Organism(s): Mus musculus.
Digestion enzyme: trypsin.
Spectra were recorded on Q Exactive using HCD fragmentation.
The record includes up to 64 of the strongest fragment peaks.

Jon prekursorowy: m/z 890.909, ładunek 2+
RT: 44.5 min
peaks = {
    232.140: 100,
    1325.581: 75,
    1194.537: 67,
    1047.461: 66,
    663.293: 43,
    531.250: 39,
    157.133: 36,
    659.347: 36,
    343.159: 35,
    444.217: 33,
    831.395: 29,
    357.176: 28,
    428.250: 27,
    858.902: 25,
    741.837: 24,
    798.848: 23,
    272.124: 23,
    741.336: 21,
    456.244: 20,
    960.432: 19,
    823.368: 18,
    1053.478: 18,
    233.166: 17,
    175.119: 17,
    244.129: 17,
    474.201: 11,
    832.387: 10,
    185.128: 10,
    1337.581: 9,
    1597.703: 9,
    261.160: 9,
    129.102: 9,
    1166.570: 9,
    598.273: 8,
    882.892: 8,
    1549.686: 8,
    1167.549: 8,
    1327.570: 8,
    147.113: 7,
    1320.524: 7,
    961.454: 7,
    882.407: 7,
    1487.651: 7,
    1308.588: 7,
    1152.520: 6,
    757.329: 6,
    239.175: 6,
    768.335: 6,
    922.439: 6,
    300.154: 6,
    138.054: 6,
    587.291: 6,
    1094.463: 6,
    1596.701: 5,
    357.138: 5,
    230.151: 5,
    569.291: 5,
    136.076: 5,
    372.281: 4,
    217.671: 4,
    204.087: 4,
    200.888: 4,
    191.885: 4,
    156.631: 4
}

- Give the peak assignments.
  y1 +R 175.119 | y2 +G 232.140 | y4 +PD 444.217 | y5 +S 531.250 | y6 +K 659.347 | y8 +GD 831.395 | y9 +E 960.432 | y10 +S 1047.461 | y11 +F 1194.537 | y12 +M 1325.581 | y12++ 663.293 | y14++ +GV 741.336 | y15 +D 1596.701 | y15++ 798.848 | b2 +AI 185.128 | b3 +D 300.154 | b4 +G 357.176 | b5 +V 456.244 | b6 +M 587.291 | b15 1549.686 | a2 157.133 | a5 428.250 | parent-NH3++ 882.407 | DK internal 244.129 | DGV internal 272.124 | SPDG internal 357.138 | y14++ iso1 741.837 | y15 iso1 1597.703

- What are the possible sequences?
  AIDGVMFSEGDKSPDGR (confident, 99%)

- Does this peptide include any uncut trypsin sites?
  The sequence shows 1: after K12.

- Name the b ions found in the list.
  b2, b3, b4, b5, b6 and b15.

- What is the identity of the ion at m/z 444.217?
  The peak at m/z 444.217 belongs to y4, i.e. the last 4 residues (PDGR), charge 1+.

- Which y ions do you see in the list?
  y1, y2, y4, y5, y6, y8, y9, y10, y11, y12, y14 and y15.